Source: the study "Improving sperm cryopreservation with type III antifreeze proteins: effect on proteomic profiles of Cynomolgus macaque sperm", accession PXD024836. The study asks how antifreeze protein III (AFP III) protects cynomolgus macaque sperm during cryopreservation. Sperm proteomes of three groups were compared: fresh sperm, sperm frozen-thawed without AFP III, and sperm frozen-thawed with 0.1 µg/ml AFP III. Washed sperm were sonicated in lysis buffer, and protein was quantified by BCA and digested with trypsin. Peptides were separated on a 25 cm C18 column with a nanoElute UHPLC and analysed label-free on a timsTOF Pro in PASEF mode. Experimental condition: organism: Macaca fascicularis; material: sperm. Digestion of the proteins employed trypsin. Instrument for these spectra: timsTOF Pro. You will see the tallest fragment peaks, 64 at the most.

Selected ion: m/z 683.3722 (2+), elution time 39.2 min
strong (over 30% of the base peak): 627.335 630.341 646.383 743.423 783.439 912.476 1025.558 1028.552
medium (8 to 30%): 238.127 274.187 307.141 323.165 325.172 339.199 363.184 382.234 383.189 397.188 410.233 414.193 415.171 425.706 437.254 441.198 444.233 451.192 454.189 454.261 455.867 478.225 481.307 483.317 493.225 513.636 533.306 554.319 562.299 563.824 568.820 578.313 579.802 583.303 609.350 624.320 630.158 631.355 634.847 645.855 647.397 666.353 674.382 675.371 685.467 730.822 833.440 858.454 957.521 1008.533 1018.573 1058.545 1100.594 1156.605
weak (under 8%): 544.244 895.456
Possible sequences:
#1 GPSVLEHLSSLAR: 90%
Calculated monoisotopic mass: 1364.7412 Da; Matched intensity: 27%; Backbone bonds with an ion: 5 of 12; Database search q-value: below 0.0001; Stretches of unproven order: G1-V4, S9-R13
Peak annotations: 533.306 [y5], 646.383 [y6], 783.439 [y7], 912.476 [y8], 1025.558 [y9], 454.261 [b5], 583.303 [b6], 833.440 [b8], 895.456 [y8-NH3], 1008.533 [y9-NH3], 645.855 [y12-H2O^2], 323.165 [b4-H2O]